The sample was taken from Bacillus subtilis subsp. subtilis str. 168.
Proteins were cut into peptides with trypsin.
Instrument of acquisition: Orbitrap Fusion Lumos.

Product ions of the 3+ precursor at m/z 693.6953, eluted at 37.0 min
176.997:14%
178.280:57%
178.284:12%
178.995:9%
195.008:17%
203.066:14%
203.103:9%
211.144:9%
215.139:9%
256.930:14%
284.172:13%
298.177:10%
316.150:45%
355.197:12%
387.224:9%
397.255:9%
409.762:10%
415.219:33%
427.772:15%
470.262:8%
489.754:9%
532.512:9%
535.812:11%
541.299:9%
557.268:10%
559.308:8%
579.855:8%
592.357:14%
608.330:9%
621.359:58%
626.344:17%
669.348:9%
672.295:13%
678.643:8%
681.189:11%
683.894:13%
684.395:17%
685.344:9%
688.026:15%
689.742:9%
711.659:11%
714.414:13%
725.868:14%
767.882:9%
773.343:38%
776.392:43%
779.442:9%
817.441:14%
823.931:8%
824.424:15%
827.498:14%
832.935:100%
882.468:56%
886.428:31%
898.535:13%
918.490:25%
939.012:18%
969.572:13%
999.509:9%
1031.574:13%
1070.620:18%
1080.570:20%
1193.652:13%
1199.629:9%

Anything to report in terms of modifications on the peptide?
None to report.

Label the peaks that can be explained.
832.935 y15^2 | 882.468 y16^2 | 316.150 b3 | 776.392 y14^2 | 773.343 y7 | 415.219 b4 | 886.428 y8 | 1080.570 b10 | 939.012 y17^2 | 626.344 y17^3 | 688.026 prec-17^3 | 824.424 y15-17^2 | 725.868 y13^2 | 203.066 b2 | 672.295 y6 | 284.172 y2 | 1193.652 b11 | 557.268 y5 | 999.509 y9 | 387.224 a4 | 215.139 internal-IT | 767.882 y14-17^2 | 1199.629 y11 | 823.931 y15-18^2

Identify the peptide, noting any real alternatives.
SDLVITNHSLLLTDEGSHK [confident, 99%]